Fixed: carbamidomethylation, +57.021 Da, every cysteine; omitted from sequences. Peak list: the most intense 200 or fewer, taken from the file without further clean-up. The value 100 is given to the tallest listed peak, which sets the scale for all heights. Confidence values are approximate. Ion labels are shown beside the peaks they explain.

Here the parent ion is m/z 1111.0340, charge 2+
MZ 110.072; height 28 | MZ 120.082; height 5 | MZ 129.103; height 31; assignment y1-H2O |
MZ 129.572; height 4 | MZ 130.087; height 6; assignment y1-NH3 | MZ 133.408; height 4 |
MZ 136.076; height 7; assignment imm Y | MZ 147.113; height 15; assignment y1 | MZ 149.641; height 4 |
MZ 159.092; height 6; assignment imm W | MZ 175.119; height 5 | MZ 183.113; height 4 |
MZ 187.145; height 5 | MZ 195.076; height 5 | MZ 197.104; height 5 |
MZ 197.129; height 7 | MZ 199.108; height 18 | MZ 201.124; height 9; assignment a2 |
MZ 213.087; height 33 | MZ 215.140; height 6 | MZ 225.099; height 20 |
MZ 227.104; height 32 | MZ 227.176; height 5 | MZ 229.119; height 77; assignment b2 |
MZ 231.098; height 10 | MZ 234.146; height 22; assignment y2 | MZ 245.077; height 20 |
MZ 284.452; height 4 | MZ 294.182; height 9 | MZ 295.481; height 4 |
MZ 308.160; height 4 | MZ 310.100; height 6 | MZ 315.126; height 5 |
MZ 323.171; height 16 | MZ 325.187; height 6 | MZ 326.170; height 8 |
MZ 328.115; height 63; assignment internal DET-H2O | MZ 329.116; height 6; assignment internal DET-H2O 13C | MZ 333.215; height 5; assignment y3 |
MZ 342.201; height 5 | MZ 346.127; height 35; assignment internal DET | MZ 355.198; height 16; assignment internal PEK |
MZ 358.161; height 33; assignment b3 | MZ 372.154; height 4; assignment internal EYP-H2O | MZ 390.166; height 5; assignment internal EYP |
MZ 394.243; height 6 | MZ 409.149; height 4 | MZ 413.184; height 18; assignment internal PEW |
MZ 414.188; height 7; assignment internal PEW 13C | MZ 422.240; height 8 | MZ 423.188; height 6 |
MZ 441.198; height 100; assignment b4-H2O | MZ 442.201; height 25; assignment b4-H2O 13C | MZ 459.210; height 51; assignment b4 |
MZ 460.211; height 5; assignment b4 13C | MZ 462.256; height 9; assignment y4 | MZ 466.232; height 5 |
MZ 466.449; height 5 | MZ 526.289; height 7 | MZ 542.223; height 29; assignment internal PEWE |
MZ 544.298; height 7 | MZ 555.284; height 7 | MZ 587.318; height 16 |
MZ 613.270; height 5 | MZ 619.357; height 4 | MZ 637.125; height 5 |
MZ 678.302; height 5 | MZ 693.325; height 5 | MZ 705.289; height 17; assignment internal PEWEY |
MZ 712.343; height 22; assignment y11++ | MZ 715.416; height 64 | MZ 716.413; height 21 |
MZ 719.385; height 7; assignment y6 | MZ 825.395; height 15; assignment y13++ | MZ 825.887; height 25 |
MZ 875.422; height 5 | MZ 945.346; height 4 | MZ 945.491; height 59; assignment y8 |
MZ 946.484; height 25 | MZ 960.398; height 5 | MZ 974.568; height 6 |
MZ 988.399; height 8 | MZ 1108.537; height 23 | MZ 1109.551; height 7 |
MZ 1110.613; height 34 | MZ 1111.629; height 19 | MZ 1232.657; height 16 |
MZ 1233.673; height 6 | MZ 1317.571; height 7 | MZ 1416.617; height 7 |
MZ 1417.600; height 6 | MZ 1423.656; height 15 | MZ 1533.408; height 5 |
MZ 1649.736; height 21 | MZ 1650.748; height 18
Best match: LDETIPEWEYPEKEEVSK
Reliability: 99%
Alternatives: -
Formula: C100H149N21O36; Backbone bonds with an ion: 11 of 17; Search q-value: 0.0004; Protein: Sec14 cytosolic factor (NCU02263, Q7S5A2); Location: 86-103; Taxon: Neurospora crassa; Stretches of unproven order: L1-D2, P6-E7, W8-Y10, P11-E12, K13-E14

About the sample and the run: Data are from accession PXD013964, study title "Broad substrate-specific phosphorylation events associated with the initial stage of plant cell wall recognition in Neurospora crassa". The sample under study is from Neurospora crassa. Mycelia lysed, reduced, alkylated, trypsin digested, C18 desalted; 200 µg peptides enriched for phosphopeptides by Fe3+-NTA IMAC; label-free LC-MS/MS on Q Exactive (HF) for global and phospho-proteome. The sample: strain: FGSC 2489; genotype: wild type; medium: Vogel's salts, pre-grown on 2% sucrose; treatment: cellobiose; dose: 0.5%; time: 2 minute. Digestion was done with trypsin.